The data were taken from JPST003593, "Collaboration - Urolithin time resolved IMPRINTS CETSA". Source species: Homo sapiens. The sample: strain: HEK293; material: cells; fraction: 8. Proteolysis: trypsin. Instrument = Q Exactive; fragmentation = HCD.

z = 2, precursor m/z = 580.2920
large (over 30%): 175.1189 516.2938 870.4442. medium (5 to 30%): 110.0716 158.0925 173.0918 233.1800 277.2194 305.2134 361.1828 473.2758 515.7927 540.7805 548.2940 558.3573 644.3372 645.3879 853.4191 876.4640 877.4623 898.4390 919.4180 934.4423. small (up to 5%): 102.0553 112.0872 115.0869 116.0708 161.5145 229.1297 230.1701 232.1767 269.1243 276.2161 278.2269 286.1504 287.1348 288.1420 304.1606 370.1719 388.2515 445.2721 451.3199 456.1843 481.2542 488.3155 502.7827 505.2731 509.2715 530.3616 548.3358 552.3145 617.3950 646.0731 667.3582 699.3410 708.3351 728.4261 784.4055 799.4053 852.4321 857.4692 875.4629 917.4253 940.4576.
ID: [TMTpro]-M[Oxidation]GLSM[Oxidation]ER
ID confidence: 90%
Modified residues: a TMTpro tag on the N-terminus, oxidation on M1 and oxidation on M5
Theoretical neutral mass: 1158.5698 Da
Mass error: -0.3 ppm
Intensity explained: 21%
Cleavages seen: 4 of 6
Source protein: Heterogeneous nuclear ribonucleoprotein M (HNRNPM, P52272)
Residues: 525-531
Organism: Homo sapiens
Fragment ions:
- y_1, 175.1189
- prec-64^2, 548.2940
- y_6-64, 644.3372
- b_4-64, 645.3879
- b_3-64, 558.3573
- y_1-17, 158.0925
- tag ion, 305.2134
- b_2-64, 445.2721
- R-17 immonium, 112.0872
- y_2, 304.1606
- y_2-17, 287.1348
- E immonium, 102.0553
- y_6, 708.3351
- b_2, 509.2715
- y_2-18, 286.1504